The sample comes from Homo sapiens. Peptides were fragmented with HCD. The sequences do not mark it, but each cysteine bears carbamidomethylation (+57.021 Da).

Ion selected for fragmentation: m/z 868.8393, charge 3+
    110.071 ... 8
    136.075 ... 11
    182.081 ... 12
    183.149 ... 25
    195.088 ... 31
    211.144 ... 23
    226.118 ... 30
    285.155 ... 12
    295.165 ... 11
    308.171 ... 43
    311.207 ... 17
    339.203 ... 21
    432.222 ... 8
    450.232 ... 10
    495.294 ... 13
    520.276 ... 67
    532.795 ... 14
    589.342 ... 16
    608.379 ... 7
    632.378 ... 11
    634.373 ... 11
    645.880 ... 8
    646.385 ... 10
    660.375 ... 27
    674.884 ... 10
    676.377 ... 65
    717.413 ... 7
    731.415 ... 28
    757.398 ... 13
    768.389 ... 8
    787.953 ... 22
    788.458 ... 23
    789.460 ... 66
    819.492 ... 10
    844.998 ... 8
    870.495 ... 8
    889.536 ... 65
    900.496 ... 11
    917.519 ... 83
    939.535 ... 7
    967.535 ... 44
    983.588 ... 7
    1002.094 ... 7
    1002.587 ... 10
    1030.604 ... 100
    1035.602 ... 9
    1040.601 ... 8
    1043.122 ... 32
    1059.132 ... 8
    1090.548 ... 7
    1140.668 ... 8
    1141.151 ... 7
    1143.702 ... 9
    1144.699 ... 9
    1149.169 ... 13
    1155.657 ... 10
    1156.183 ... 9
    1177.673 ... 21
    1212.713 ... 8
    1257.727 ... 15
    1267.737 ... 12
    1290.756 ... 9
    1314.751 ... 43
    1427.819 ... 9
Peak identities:
182.081: y1 +Y
295.165: y2 +L
520.276: y5 +PGA
676.377: y6 +R
789.460: y7 +L
917.519: y8 +Q
1030.604: y9 +L
1257.727: y11 +NL
1314.751: y12 +G
819.492: y15++ +PLL
1149.169: y22++
195.088: b2 +GH
308.171: b3 +L
757.398: b8
967.535: b10 +PL
532.795: b11++ +P
1177.673: b12 +L
589.342: b12++
1290.756: b13 +L
645.880: b13++
731.415: b15++ +GN
787.953: b16++ +L
1043.122: b20++
900.496: y8-NH3
1140.668: y22-NH3++
939.535: a10
183.149: int(LP-CO)
211.144: int(LP)
226.118: int(PGA)
285.155: int(LGN)
339.203: int(PGAL)
450.232: int(PPGPT)
495.294: int(PLLGN)
608.379: int(PLLGNL)
110.071: H immonium
136.075: Y immonium
646.385: b13++ M+1
788.458: b16++ M+1
Candidates, best first:
1. GHLPPGPTPLPLLGNLLQLRPGALY: 0.99
Mods: none | Theoretical neutral mass: 2603.4952 Da | Bonds covered: 16 of 24 | From protein: Cytochrome P450 2S1 (CYP2S1, Q96SQ9) | Position in protein: 30-54 | Species: Homo sapiens | Measured neutral mass: 2603.496 Da | Residues whose order the peaks leave open: G1-H2, P4-T8, P9-L10, P21-A23